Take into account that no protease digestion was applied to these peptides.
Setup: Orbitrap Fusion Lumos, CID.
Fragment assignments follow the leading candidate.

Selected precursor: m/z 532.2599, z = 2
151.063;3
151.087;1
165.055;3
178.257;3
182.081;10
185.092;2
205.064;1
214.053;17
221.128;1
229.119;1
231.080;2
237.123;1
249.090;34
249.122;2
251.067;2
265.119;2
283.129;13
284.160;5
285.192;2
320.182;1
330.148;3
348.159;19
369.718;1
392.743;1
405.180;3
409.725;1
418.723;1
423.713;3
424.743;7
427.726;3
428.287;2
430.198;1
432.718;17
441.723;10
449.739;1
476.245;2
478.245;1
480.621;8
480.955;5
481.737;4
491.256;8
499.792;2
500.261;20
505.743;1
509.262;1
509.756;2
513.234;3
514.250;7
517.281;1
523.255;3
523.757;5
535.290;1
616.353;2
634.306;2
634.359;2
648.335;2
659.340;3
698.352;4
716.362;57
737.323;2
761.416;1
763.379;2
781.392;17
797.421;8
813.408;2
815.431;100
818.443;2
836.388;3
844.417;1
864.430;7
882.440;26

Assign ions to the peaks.
y1 +Y 182.081
y2 +T 283.129
y3 +F 430.198
y5 +KT 659.340
y6 +G 716.362
y7 +V 815.431
y8^2 +M(ox) 481.737
b2 +TM(ox) 249.090
b3 +V 348.159
b4 +G 405.180
b7 +KTF 781.392
b8 +T 882.440
b8^2 441.723
y2-H2O 265.119
y4-H2O 513.234
y6-H2O 698.352
y7-H2O 797.421
y8-CH4SO^2 449.739
b2-CH4SO 185.092
b2-H2O 231.080
b3-CH4SO 284.160
b3-H2O 330.148
b7-H2O 763.379
b8-CH4SO 818.443
b8-H2O 864.430
b8-H2O^2 432.718
parent-CH4SO^2 500.261
parent-H2O^2 523.255
internal-TF-CO 221.128
internal-TF 249.122
internal-VGK 285.192

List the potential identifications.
{"TM(ox)VGKTFTY": 0.99}

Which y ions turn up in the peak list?
y1, y2, y3, y5, y6, y7 and y8.

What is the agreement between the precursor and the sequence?
m/z (calc) = 532.2601; error = -0.3 ppm.